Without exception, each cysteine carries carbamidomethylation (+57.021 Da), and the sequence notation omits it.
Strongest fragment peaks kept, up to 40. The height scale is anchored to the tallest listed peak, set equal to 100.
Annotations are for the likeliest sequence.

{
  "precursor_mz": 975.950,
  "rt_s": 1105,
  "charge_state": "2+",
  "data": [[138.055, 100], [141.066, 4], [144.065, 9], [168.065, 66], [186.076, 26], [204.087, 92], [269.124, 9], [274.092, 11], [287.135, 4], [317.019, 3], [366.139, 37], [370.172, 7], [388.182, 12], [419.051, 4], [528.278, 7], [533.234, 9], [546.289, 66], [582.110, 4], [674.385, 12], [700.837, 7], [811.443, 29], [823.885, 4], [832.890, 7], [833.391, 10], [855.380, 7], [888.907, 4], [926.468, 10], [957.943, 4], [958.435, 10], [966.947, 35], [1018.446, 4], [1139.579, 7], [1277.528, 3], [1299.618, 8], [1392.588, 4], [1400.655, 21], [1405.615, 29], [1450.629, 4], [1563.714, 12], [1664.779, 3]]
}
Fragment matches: 141.066 = b2-H2O | 269.124 = b3-H2O | 287.135 = b3 | 370.172 = b4-H2O | 388.182 = b4 | 528.278 = y5-H2O | 533.234 = b5-H2O | 546.289 = y5 | 674.385 = y6 | 700.837 = y12^2 | 811.443 = y7 | 823.885 = y14-H2O^2 | 832.890 = y14^2 | 833.391 = y14^2 M+1 | 926.468 = y8 | 966.947 = parent-H2O^2 | 1139.579 = y10 | 1277.528 = b11 | 1299.618 = y11 | 1400.655 = y12 | 1405.615 = b12 | 1563.714 = y13 | 1664.779 = y14
Proposed peptide: GTQTYTCNVN[Deamidated]HKPSNTK - very high
Elemental formula: C80H127N25O30S
Share of listed intensity explained: 45%
From protein: Immunoglobulin heavy constant gamma 3 (IGHG3, P01860)
Taxon: Homo sapiens
Observed mass: 1949.885 Da
Residues the ladder does not order: G1-Q3, N8-V9, P13-K17

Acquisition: The sample comes from Homo sapiens. Sample details: material: serum antibodies; clinical group: pemphigus; extract: desmoglein affinity column unbound fraction; method: LC-MS/MS, Q Exactive Plus. For these spectra the fragmentation method was HCD.